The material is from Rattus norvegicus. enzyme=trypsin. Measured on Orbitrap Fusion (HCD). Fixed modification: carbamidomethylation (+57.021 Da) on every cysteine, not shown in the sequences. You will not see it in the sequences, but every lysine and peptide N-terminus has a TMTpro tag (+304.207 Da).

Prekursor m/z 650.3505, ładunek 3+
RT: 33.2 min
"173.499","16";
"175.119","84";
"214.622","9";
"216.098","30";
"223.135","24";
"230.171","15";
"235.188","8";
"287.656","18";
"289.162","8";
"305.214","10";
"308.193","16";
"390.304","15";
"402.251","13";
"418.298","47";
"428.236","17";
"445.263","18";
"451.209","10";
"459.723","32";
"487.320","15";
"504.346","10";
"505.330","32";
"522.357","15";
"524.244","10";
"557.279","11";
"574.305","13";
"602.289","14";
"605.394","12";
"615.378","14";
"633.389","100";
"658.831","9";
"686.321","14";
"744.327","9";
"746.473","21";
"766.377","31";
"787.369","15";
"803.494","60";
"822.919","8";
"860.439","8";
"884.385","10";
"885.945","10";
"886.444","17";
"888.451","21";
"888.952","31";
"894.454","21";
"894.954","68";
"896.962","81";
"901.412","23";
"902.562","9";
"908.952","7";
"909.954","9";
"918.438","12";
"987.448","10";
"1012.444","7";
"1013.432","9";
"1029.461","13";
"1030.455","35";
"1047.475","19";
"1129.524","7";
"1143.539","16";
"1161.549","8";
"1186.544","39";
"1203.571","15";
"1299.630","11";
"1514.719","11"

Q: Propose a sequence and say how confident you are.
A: LSQIGVENTEENRR
Conf.: 99%

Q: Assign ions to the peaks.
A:
- 175.119: y1
- 214.622: y3-17^2+
- 216.098: int SQ
- 223.135: y3^2+
- 287.656: y4^2+
- 305.214: tag ion
- 390.304: a1
- 418.298: b1
- 428.236: y3-17
- 445.263: y3
- 451.209: y7-17^2+
- 459.723: y7^2+
- 487.320: b2-18
- 505.330: b2
- 524.244: y8^2+
- 557.279: y4-17
- 574.305: y4
- 602.289: y10^2+
- 605.394: a3
- 615.378: b3-18
- 633.389: b3
- 658.831: y11^2+
- 686.321: y5-17
- 746.473: b4
- 766.377: y13^2+
- 787.369: y6-17
- 803.494: b5
- 901.412: y7-17
- 902.562: b6
- 918.438: y7
- 1029.461: y8-18
- 1030.455: y8-17
- 1047.475: y8
- 1129.524: y9-17
- 1186.544: y10-17
- 1203.571: y10
- 1299.630: y11-17
- 1514.719: y13-17

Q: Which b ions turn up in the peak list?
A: b1, b2, b3, b4, b5 and b6.

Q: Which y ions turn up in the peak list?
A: y1, y3, y4, y7, y8, y10, y11 and y13.